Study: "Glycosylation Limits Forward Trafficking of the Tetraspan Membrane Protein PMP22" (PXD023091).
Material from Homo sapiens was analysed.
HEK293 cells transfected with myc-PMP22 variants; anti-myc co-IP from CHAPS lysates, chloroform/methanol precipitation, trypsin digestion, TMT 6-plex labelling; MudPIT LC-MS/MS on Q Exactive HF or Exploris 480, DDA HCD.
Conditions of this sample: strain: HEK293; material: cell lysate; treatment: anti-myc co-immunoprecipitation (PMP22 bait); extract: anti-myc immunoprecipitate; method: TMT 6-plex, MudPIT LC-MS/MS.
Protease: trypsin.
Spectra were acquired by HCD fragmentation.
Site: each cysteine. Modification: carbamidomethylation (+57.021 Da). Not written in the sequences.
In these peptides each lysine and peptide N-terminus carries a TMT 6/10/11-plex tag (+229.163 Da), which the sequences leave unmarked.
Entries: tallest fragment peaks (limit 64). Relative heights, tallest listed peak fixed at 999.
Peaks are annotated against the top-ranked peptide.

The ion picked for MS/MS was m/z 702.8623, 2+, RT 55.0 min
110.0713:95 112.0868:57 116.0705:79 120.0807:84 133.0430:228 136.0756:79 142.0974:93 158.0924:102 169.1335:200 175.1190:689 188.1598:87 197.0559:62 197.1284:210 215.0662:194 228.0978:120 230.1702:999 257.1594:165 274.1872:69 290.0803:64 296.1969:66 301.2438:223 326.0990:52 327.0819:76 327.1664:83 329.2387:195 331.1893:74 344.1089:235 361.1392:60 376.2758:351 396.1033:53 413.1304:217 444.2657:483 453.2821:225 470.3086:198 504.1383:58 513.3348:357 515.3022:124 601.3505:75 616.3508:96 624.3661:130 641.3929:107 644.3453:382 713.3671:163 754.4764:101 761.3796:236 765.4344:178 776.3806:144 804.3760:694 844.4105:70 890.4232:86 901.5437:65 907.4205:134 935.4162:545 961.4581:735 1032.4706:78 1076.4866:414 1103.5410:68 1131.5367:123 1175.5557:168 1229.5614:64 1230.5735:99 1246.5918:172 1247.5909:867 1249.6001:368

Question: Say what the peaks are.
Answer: 230.17 whole tag, 961.46 y8, 804.38 b5, 175.12 y1, 444.27 b2, 1076.49 y9, 644.35 b4, 761.38 y6, 133.04 C(cam) immonium, 301.24 a1, 329.24 b1, 257.16 y2-NH3, 776.38 a5, 515.30 b3, 1131.54 b8, 158.09 y1-NH3, 616.35 a4, 890.42 y7, 601.35 y5, 274.19 y2, 1103.54 a8, 112.09 R-NH3 immonium

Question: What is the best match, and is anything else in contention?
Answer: VDAECVPMVR
Confidence: 99%